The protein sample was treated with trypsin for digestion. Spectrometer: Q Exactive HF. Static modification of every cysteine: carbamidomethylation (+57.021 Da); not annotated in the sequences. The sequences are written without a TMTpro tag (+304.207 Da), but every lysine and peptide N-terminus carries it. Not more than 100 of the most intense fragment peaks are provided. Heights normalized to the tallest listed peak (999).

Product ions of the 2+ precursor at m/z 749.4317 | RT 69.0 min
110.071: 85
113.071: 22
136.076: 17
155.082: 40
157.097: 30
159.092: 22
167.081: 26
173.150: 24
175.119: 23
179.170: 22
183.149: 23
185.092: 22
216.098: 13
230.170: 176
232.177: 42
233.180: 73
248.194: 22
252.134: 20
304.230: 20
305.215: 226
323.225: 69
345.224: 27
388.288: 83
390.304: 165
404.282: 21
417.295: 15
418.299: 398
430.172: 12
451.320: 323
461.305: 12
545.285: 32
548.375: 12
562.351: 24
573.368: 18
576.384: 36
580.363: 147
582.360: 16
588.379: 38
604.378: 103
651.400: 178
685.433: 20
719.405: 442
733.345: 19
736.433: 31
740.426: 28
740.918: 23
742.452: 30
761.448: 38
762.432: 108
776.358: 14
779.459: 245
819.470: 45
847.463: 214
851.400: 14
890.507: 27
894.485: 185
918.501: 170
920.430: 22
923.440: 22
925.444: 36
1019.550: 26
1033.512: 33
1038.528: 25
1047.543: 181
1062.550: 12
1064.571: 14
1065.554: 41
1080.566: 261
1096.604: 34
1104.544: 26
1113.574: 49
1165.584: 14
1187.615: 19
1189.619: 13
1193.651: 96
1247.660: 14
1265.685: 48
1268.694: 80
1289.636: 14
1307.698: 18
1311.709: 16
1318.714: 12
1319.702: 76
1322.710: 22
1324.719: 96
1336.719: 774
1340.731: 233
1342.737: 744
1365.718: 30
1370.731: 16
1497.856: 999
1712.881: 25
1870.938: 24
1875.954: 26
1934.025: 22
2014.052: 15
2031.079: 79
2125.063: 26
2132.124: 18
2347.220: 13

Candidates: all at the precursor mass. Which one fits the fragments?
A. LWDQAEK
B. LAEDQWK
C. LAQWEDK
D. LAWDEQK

The peptide is LWDQAEK (A). Counting the matched b and y ions gives 12 for A, 4 for B, 4 for C and 4 for D.

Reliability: near certain, 99%
Fragment assignments:
451.320  y1
580.363  y2
651.400  y3
779.459  y4
894.485  y5
1080.566  y6
418.299  b1
604.378  b2
719.405  b3
847.463  b4
918.501  b5
1047.543  b6
562.351  y2-H2O
761.448  y4-H2O
762.432  y4-NH3
1062.550  y6-H2O
390.304  a1
576.384  a2
819.470  a4
890.507  a5
1019.550  a6
740.426  precursor-H2O²⁺
740.918  precursor-NH3²⁺
1497.856  precursor
430.172  int(WDQ)
159.092  imm(W)
305.215  whole tag